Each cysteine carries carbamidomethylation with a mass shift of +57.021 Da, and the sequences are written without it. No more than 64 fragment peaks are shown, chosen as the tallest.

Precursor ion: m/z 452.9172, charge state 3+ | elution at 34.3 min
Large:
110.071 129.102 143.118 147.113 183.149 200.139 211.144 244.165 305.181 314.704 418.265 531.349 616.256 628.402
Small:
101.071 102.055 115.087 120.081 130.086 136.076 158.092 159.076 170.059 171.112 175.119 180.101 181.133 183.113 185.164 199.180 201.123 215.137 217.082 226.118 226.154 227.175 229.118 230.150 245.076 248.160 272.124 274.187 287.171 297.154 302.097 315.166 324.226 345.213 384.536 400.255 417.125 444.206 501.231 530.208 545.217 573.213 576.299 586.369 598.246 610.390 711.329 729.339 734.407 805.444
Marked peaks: 147.113: y1+, 248.160: y2+, 305.181: y3+, 418.265: y4+, 531.349: y5+, 628.402: y6+, 314.704: y6++, 200.139: b2+, 315.166: b3+, 444.206: b4+, 501.231: b5+, 616.256: b6+, 729.339: b7+, 129.102: y1-H2O+, 130.086: y1-NH3+, 230.150: y2-H2O+, 400.255: y4-H2O+, 201.123: y4-NH3++, 610.390: y6-H2O+, 183.113: b2-NH3+, 297.154: b3-H2O+, 598.246: b6-H2O+, 711.329: b7-H2O+, 287.171: a3+, 143.118: int IG-CO, 159.076: int GT, 171.112: int IG, 183.149: int LP-CO, 199.180: int LI-CO, 211.144: int LP, 217.082: int DE-CO, 227.175: int LI, 229.118: int DL, 245.076: int DE, 302.097: int DEG, 324.226: int LPL, 417.125: int DEGD, 102.055: E immonium
Interpretation: AKDEGDLPLIGTK, 99%
Molecular formula: C59H101N15O21 | Monoisotopic mass: 1355.7296 Da | Precursor error: +0.1 ppm | Intensity explained: 77% | Cleavages seen: 11 of 12 | Precursor neutral mass: 1355.730 Da | Residues whose order the peaks leave open: A1-K2

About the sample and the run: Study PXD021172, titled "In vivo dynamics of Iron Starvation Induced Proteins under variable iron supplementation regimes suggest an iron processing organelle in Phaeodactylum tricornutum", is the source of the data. Organism: Phaeodactylum tricornutum. The sample: material: cells. Proteins were digested with trypsin. Mass spectrometer: Q Exactive Plus.